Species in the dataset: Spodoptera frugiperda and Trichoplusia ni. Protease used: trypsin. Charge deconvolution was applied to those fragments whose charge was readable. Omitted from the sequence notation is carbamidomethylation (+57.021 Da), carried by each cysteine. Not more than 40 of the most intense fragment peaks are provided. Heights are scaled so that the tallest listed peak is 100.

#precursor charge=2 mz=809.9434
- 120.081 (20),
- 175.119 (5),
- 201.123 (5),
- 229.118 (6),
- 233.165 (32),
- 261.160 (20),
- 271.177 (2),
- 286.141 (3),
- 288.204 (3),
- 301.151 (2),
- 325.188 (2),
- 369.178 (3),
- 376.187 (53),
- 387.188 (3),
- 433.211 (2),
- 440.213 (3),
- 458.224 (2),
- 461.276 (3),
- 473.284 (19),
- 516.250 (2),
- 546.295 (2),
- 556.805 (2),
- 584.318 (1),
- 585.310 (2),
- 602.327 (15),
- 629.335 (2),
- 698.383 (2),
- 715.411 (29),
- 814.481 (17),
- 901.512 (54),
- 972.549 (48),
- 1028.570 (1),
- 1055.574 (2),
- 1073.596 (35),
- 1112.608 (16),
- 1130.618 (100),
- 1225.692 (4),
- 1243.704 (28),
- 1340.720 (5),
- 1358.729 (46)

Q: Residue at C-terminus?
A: Residue: arginine (R).

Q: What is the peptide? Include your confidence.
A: FLDLGTASVLEGQLR
Posterior probability: 0.99

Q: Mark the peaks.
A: 120.081 is imm. F, 175.119 is y1, 201.123 is internal LD-CO, 229.118 is internal LD, 233.165 is a2, 261.160 is b2, 271.177 is y2-NH3, 286.141 is internal DLG, 288.204 is y2, 376.187 is b3, 387.188 is internal DLGT, 473.284 is y4, 546.295 is b5, 556.805 is y11-H2O²⁺, 584.318 is y5-H2O, 602.327 is y5, 629.335 is b6-H2O, 698.383 is y6-NH3, 715.411 is y6, 814.481 is y7, 901.512 is y8, 972.549 is y9, 1073.596 is y10, 1112.608 is y11-H2O, 1130.618 is y11, 1225.692 is y12-H2O, 1243.704 is y12, 1340.720 is y13-H2O, 1358.729 is y13

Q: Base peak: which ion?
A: The peak at m/z 1130.618 is the ion y11, which here means the last 11 residues (GTASVLEGQLR), charge 1+.

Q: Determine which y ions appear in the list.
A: y1, y2, y4, y5, y6, y7, y8, y9, y10, y11, y12 and y13.